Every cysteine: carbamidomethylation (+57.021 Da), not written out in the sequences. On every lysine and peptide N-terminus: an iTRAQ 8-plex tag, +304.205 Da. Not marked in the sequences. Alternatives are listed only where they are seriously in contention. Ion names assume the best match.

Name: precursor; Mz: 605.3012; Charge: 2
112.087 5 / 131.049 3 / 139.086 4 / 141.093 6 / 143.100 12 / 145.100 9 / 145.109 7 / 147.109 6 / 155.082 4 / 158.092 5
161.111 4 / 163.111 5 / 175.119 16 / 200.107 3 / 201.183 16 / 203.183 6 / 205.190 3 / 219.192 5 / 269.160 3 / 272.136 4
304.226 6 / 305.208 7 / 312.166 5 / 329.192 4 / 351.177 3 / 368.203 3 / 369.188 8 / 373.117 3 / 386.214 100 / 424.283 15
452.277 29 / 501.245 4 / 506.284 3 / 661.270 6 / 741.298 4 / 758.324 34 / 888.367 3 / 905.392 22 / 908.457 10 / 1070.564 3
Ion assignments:
175.119,y1+
329.192,y3+
386.214,y4+
501.245,y5+
661.270,y6+
758.324,y7+
452.277,b1+
158.092,y1-NH3+
312.166,y3-NH3+
368.203,y4-H2O+
369.188,y4-NH3+
741.298,y7-NH3+
424.283,a1+
155.082,int(GP)
373.117,int(PCD)
112.087,Imm-R-NH3
Candidates, best first:
1. FPCDGPGR, confident
Modified residues: only the fixed ones; Monoisotopic mass: 1208.5915 Da; Error: -3.0 ppm; Share of listed intensity explained: 62%; Backbone bonds with an ion: 6 of 7; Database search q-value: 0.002; Precursor neutral mass: 1208.588 Da

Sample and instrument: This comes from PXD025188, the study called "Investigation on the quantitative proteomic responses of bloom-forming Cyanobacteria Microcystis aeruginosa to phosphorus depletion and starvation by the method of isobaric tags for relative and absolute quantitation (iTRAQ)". The sample originates from Microcystis aeruginosa. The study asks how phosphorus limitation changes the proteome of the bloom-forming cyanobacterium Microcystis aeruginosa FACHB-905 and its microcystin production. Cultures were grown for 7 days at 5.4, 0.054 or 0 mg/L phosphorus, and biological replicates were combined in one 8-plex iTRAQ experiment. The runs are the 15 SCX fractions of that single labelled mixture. Experimental condition: strain: FACHB-905; material: cells; medium: BG-11 with varied phosphorus; time: 7 days; mixed conditions: phosphorus 5.4 mg/L (2 replicates), 0.054 mg/L (3 replicates), 0 mg/L (3 replicates); fraction: SCX fraction 7. The digestion used trypsin. Spectra from Q Exactive HF, fragmentation method HCD.